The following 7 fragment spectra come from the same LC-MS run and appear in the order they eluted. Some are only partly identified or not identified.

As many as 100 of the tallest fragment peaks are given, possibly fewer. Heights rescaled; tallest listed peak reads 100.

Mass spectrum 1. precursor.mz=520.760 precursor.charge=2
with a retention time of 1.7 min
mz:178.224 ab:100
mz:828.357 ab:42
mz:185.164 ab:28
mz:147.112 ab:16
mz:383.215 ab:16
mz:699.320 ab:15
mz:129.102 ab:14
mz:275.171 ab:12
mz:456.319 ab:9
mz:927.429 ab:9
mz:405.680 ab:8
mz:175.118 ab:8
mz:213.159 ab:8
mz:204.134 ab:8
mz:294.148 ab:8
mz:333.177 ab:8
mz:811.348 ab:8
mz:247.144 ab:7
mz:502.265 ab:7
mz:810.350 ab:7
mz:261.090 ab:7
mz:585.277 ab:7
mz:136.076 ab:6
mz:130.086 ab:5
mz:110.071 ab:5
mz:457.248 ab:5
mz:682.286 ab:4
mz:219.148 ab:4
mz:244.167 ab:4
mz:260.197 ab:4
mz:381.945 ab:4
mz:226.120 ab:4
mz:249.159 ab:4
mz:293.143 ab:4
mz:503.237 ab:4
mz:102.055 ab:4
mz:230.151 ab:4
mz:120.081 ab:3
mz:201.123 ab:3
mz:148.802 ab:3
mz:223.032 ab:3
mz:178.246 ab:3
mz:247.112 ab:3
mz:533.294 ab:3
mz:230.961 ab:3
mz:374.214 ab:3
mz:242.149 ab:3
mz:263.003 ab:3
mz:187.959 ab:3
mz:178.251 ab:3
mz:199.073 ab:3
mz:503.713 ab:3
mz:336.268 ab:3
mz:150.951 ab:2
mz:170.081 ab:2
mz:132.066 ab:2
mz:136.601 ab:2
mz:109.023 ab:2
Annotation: Imm-E at 102.055 | Imm-H at 110.071 | y1 at 175.118 | a2 at 185.164 | b2 at 213.159 | y5 2+ at 293.143 | y3 at 383.215 | y7-H2O 2+ at 405.680 | y5 at 585.277 | y6-NH3 at 682.286 | y6 at 699.320 | y7-H2O at 810.350 | y7-NH3 at 811.348 | y7 at 828.357 | y8 at 927.429
Likeliest peptide: LVENSDHAR
Confidence in the match: 0.99
Runners-up: n/a
Modified residues: none
Bond coverage: 6 of 8
Specificity: one end was not made by the enzyme
Order not fixed by the main ion series: S5-D6, H7-A8

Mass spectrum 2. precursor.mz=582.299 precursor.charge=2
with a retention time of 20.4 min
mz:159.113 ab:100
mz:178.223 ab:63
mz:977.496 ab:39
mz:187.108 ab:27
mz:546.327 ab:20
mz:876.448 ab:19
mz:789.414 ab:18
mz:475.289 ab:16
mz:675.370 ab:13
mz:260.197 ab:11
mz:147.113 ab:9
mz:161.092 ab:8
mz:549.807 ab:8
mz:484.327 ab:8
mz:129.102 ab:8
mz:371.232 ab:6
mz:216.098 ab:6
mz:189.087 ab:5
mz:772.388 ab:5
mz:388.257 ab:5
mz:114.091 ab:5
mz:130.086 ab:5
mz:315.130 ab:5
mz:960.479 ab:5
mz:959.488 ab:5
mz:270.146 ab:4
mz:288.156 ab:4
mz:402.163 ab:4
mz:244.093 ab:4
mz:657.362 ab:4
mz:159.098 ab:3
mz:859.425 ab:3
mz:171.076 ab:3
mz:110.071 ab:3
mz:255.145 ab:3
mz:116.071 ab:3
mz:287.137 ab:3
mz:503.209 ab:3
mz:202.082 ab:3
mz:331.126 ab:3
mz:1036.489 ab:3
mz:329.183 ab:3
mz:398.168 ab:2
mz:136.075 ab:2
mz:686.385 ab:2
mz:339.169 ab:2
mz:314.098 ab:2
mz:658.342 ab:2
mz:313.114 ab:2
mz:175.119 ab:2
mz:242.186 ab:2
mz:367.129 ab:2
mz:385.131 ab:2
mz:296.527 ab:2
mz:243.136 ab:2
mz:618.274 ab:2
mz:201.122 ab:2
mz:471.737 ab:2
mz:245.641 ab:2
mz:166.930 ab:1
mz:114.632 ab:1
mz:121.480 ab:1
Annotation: y1-H2O at 129.102 | y1-NH3 at 130.086 | y1 at 147.113 | a2 at 159.113 | internal-TS-CO at 161.092 | internal-TS-H2O at 171.076 | b2 at 187.108 | internal-TS at 189.087 | internal-VT at 201.122 | internal-SN at 202.082 | internal-SQ at 216.098 | y2-H2O at 242.186 | internal-NE at 244.093 | y2 at 260.197 | b3-H2O at 270.146 | internal-ASQ at 287.137 | b3 at 288.156 | internal-SNE-H2O at 313.114 | internal-NEA at 315.130 | y6-H2O 2+ at 329.183 | internal-SNE at 331.126 | y3-NH3 at 371.232 | y3 at 388.257 | internal-SNEA at 402.163 | y4 at 475.289 | y5 at 546.327 | b6 at 618.274 | y6-H2O at 657.362 | y6-NH3 at 658.342 | y6 at 675.370 | y7-NH3 at 772.388 | y7 at 789.414 | y8-NH3 at 859.425 | y8 at 876.448 | y9-H2O at 959.488 | y9-NH3 at 960.479 | y9 at 977.496
Likeliest peptide: SVTSNEASQLK
Confidence in the match: 0.99
Runners-up: n/a
Modified residues: none
Bond coverage: 9 of 10
Specificity: one end was not made by the enzyme
Order not fixed by the main ion series: S1-V2

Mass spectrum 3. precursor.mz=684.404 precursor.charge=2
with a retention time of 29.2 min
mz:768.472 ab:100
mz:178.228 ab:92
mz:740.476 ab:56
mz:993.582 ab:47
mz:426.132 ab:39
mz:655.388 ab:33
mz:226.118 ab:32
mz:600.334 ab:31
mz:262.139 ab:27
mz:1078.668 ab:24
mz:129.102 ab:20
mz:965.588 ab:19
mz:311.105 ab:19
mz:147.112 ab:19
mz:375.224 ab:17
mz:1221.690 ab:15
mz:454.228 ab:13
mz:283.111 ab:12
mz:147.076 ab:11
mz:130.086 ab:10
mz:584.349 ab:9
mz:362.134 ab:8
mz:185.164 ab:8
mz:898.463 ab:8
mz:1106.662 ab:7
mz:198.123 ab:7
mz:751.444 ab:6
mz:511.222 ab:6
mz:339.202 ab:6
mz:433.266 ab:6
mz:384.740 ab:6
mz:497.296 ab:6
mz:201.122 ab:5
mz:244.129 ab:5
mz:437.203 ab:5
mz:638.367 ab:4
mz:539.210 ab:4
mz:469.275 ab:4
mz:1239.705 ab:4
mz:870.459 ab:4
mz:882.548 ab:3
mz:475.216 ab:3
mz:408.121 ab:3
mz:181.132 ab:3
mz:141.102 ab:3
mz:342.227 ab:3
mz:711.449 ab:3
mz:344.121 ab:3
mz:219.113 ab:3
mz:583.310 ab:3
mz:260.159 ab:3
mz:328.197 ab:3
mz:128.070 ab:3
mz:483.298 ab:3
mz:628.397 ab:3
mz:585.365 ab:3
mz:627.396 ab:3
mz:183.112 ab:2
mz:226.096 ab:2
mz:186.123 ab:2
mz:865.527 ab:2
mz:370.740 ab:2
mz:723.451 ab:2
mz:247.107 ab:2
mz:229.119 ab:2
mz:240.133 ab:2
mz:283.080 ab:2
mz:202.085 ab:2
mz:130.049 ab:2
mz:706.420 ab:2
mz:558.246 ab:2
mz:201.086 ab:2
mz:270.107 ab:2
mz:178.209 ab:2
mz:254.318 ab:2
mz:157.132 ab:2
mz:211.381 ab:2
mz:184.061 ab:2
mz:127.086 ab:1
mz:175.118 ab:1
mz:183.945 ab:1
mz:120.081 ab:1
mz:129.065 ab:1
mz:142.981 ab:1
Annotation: y1-H2O at 129.102 | y1-NH3 at 130.086 | y1 at 147.112 | internal-PQ-CO at 198.123 | internal-EA at 201.086 | internal-ID-CO at 201.122 | internal-PQ at 226.118 | internal-ID at 229.119 | y2-H2O at 244.129 | y2 at 262.139 | b5 2+ at 328.197 | internal-IPQ at 339.202 | b2 at 342.227 | y3 at 375.224 | b6 2+ at 384.740 | b7 2+ at 433.266 | internal-PQID at 454.228 | b8 2+ at 497.296 | y5-NH3 at 583.310 | b4 at 584.349 | y5 at 600.334 | a5 at 627.396 | b5-NH3 at 638.367 | b5 at 655.388 | a6 at 740.476 | b6-NH3 at 751.444 | b6 at 768.472 | b7 at 865.527 | a8 at 965.588 | b8 at 993.582 | a9 at 1078.668 | b9 at 1106.662 | b10 at 1221.690
Likeliest peptide: K(cam)RIEAIPQIDK
Confidence in the match: 0.50
Runners-up: (cam)-KRIEAIPQIDK, probability 0.10; none of these, probability 0.40
Too few site-determining ions to place the modification firmly.

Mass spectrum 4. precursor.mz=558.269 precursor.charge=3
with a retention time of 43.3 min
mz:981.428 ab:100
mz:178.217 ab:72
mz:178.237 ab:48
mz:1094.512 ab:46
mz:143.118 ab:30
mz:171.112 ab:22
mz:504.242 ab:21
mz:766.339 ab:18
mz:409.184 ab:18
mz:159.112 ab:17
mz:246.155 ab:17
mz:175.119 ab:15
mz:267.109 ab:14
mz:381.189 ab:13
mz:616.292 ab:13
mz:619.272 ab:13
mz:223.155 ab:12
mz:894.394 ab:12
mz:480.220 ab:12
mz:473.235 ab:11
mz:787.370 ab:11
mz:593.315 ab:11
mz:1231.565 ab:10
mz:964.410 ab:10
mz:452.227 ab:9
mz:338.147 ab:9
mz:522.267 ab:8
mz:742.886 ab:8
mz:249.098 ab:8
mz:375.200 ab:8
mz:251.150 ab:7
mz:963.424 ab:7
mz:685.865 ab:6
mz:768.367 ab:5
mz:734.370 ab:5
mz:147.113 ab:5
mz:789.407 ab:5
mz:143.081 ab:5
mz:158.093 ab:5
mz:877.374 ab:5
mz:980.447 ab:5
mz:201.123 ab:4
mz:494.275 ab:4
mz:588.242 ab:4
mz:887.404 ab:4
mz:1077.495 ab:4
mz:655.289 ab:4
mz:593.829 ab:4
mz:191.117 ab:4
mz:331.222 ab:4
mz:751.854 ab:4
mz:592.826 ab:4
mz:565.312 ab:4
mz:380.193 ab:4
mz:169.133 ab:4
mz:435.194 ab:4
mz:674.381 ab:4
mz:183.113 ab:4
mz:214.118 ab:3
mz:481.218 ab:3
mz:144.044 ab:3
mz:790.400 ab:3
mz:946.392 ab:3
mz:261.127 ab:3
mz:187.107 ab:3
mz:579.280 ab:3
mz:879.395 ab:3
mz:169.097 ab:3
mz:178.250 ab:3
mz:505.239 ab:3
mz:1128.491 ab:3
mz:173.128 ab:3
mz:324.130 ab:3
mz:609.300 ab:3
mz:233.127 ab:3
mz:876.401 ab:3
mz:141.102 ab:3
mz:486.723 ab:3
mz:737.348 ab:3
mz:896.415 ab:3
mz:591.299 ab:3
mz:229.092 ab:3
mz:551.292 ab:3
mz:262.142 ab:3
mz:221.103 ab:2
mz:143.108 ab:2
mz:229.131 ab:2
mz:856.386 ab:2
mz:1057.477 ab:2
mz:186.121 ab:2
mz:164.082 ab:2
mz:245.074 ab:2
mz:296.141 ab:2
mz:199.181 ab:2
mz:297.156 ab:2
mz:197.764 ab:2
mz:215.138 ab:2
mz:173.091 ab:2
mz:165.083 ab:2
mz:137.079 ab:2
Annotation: internal-AA at 143.081 | a2 at 143.118 | y1-NH3 at 158.093 | b2 at 171.112 | internal-IS-CO at 173.128 | y1 at 175.119 | internal-IS-H2O at 183.113 | internal-IS at 201.123 | internal-AAA at 214.118 | internal-HI-CO at 223.155 | y2-NH3 at 229.131 | y2 at 246.155 | internal-EH-H2O at 249.098 | internal-HI at 251.150 | internal-EH at 267.109 | internal-AEH at 338.147 | y3 at 375.200 | internal-EHI at 380.193 | internal-AAEH at 409.184 | y4 at 504.242 | a6 at 551.292 | b6 at 579.280 | y10 2+ at 616.292 | y5 at 619.272 | y13 2+ at 751.854 | y6 at 766.339 | y14 2+ at 787.370 | y7-H2O at 876.401 | y7-NH3 at 877.374 | y7 at 894.394 | y8-H2O at 963.424 | y8-NH3 at 964.410 | y8 at 981.428 | y9-NH3 at 1077.495 | y9 at 1094.512 | y10 at 1231.565
Likeliest peptide: VAAAEHISQFN(deam)EEAR
Confidence in the match: 0.99
Runners-up: n/a
Modified residues: deamidation on N11
Bond coverage: 12 of 14
Order not fixed by the main ion series: A3-E5

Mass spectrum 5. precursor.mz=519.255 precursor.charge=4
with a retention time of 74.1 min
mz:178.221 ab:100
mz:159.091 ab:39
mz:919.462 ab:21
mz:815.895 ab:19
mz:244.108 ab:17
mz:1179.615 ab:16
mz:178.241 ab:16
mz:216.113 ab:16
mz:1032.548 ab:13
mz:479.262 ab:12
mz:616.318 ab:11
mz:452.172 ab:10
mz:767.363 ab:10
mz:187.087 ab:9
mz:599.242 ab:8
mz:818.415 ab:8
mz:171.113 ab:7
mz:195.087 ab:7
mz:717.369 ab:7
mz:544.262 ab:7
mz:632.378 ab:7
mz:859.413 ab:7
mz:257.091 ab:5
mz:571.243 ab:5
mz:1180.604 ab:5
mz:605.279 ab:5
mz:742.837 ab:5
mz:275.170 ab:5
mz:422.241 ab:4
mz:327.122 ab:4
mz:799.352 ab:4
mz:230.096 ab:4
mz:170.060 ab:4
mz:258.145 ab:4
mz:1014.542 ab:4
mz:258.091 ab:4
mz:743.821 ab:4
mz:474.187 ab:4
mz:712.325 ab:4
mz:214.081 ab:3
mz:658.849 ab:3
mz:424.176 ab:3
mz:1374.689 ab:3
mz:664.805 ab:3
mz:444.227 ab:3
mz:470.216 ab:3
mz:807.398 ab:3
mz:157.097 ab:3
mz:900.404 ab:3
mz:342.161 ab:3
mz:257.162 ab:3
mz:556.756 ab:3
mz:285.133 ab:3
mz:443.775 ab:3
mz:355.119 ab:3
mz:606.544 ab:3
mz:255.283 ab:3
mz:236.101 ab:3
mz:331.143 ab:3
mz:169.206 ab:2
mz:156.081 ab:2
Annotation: Imm-W at 159.091 | b2 at 171.113 | internal-GH at 195.087 | internal-GW-CO at 216.113 | internal-PC(cam)-CO at 230.096 | internal-GW at 244.108 | y2-H2O at 257.162 | internal-PC(cam) at 258.091 | y2-NH3 at 258.145 | y2 at 275.170 | internal-HF at 285.133 | internal-C(cam)GH at 355.119 | y3 at 422.241 | b4 at 444.227 | internal-PC(cam)GH at 452.172 | internal-HGFQ at 470.216 | y4 at 479.262 | y14 3+ at 544.262 | internal-PC(cam)GHF at 599.242 | y5 at 616.318 | y11 2+ at 658.849 | internal-PC(cam)GHFL at 712.325 | y6 at 717.369 | y13 2+ at 767.363 | y14 2+ at 815.895 | y7 at 818.415 | y15 2+ at 859.413 | y8 at 919.462 | y9-H2O at 1014.542 | y9 at 1032.548 | y10 at 1179.615
Likeliest peptide: LGWSPC(cam)GHFLTTTHGFQK
Confidence in the match: 0.99
Runners-up: n/a
Modified residues: carbamidomethylation on C6
Bond coverage: 14 of 17
Order not fixed by the main ion series: L1-G2, C6-G7, Q17-K18

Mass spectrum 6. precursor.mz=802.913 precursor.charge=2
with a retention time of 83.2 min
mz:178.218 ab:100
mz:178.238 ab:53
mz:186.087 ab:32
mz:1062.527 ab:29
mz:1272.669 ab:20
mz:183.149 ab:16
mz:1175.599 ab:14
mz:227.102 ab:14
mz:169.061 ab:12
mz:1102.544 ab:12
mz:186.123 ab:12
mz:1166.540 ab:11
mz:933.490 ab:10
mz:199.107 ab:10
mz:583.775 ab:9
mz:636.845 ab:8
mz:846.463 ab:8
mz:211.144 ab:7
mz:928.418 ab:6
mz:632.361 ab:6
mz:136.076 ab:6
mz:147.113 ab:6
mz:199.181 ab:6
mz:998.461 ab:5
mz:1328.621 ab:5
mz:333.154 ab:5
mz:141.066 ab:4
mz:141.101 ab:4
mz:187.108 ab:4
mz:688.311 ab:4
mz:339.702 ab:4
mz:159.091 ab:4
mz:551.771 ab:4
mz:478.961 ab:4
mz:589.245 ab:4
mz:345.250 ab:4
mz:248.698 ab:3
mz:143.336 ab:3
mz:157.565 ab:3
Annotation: y1 at 147.113 | b2-NH3 at 169.061 | b2 at 186.087 | b3 at 333.154 | y3 at 345.250 | y6 at 632.361 | y8 at 846.463 | y9 at 933.490 | y10 at 1062.527 | y12 at 1272.669
Likeliest peptide: GQFPIESDVTGEVVK
Confidence in the match: 0.99
Runners-up: n/a
Modified residues: none
Bond coverage: 8 of 14
Specificity: one end was not made by the enzyme
Order not fixed by the main ion series: G1-Q2, P4-I5, D8-V9, T10-E12

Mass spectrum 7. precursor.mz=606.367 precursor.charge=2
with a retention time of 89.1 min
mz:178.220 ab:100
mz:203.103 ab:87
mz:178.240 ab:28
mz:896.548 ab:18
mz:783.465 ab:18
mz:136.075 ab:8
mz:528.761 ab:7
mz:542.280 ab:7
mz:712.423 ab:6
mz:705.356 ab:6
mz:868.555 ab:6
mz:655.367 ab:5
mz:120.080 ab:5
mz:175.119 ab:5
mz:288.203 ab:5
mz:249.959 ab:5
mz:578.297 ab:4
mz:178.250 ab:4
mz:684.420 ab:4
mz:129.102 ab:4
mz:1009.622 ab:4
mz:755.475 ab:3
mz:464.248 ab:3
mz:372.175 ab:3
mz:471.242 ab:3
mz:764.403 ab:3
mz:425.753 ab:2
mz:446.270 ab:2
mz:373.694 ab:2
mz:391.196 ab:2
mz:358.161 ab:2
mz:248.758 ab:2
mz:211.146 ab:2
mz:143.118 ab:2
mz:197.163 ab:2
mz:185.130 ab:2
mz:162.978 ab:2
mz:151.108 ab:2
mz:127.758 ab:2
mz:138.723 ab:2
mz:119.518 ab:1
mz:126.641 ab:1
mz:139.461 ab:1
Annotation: y2 at 203.103 | internal-EEV at 358.161 | internal-LEE at 372.175 | internal-LEEV at 471.242 | b6 at 712.423 | b7 at 783.465 | a8 at 868.555 | b8 at 896.548 | b9 at 1009.622
Likeliest peptide: KILEEVAIIPS
Confidence in the match: 0.60
Runners-up: none of these, probability 0.40

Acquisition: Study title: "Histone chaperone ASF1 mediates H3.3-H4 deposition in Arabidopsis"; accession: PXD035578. Taxonomy: Arabidopsis thaliana. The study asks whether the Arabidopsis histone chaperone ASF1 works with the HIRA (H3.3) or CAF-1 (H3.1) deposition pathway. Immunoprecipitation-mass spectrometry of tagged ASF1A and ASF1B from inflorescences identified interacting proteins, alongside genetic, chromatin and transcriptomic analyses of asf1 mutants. Conditions of this sample: strain: Col-0; method: IP-MS, 140 min gradient, Orbitrap. The proteins were cleaved with trypsin. The spectra were recorded with HCD fragmentation.